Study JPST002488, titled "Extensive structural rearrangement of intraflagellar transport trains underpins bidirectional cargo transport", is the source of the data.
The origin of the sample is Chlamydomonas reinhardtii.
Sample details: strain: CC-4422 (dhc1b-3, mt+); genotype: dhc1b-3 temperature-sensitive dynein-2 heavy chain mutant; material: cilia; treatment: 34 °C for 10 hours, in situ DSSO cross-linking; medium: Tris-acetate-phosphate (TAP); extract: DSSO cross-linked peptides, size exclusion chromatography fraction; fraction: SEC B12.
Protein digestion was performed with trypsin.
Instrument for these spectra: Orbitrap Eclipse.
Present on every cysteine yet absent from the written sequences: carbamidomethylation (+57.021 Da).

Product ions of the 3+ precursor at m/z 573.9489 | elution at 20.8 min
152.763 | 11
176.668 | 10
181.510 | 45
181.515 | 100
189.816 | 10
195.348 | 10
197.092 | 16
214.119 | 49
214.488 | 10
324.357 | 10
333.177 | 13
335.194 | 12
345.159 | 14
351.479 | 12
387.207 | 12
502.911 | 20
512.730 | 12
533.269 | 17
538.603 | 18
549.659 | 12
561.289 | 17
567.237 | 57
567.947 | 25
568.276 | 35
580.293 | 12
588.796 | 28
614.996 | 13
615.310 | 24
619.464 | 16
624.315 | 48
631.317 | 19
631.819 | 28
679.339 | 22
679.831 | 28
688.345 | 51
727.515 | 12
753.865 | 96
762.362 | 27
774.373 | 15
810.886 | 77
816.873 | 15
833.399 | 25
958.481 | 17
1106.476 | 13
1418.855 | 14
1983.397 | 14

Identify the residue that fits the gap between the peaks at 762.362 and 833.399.
The spacing of 71.037 matches alanine (A), whose residue mass is 71.037.

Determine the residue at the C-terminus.
The residue is lysine (K).

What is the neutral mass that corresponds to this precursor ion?
Using (m/z − 1.00728) × 3, the mass is 1718.825 Da.

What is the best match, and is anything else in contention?
VNMQAGKGTASNEVEGK (prob. 0.99)

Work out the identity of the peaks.
| m/z | ion |
|---|---|
| 753.865 | y15²⁺ |
| 810.886 | y16²⁺ |
| 688.345 | y14²⁺ |
| 214.119 | b2 |
| 624.315 | y13²⁺ |
| 568.276 | parent-NH3³⁺ |
| 679.831 | y14-NH3²⁺ |
| 588.796 | y12²⁺ |
| 762.362 | y7 |
| 833.399 | y8 |
| 567.947 | parent-H2O³⁺ |
| 615.310 | y13-H2O²⁺ |
| 679.339 | y14-H2O²⁺ |
| 502.911 | y15³⁺ |
| 958.481 | b10 |
| 561.289 | y5 |
| 197.092 | b2-NH3 |
| 345.159 | b3 |
| 333.177 | y3 |